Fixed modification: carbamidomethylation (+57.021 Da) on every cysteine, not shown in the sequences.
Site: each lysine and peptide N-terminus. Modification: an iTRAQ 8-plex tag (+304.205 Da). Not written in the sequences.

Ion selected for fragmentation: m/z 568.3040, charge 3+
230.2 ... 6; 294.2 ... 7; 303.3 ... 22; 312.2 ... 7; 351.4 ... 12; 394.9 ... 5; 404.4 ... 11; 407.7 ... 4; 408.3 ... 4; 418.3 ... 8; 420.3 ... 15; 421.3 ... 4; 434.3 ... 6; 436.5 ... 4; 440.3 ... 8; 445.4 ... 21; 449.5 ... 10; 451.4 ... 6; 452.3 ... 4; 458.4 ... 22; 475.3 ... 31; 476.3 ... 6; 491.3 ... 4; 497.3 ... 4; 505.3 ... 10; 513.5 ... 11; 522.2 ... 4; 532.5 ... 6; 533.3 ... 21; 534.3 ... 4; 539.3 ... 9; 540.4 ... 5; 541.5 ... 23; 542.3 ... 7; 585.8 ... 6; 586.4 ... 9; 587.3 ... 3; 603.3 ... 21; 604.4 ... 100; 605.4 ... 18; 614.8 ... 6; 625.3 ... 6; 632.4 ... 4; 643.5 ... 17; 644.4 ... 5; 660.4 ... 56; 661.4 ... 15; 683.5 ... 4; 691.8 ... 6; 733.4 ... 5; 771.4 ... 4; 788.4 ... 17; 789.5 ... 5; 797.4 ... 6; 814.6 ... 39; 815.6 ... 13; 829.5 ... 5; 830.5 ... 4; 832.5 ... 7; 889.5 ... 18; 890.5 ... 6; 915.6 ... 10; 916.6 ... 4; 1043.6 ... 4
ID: EVAPITQGQGDQR
Confidence: confident
PTMs: only the fixed ones
Theoretical neutral mass: 1701.8953 Da
Precursor mass error: -3.0 ppm
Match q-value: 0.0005
From protein: Plexin-A1 (Plxna1, A0A8I6AGW9)
Neutral mass: 1701.890 Da
Order not shown by the fragments: Q12-R13
Assignments: y2 (303.3) | b4++ (351.4) | y7++ (394.9) | y3 (418.3) | b1 (434.3) | y8++ (445.4) | b6-H2O++ (449.5) | b6++ (458.4) | y4 (475.3) | y4 13C (476.3) | a2 (505.3) | b7-H2O++ (513.5) | b2 (533.3) | b2 13C (534.3) | y10-H2O++ (541.5) | y11++ (585.8) | y5 (603.3) | b3 (604.4) | b3 13C (605.4) | b10++ (643.5) | y6 (660.4) | y6 13C (661.4) | b4-H2O (683.5) | y7-NH3 (771.4) | y7 (788.4) | y7 13C (789.5) | b5 (814.6) | b5 13C (815.6) | y8 (889.5) | y8 13C (890.5) | b6 (915.6) | b6 13C (916.6) | b7 (1043.6)

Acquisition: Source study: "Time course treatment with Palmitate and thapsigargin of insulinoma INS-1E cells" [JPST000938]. The analysed material came from Rattus rattus. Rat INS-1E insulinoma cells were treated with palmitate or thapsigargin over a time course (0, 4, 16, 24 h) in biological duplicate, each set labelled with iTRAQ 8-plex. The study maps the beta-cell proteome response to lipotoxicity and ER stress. Experimental condition: material: INS-1E insulinoma cells; strain: INS-1E. Enzyme used for proteolysis: trypsin. Instrument: LTQ Orbitrap Velos, CID. Expect fragment mass errors of up to 0.5 m/z.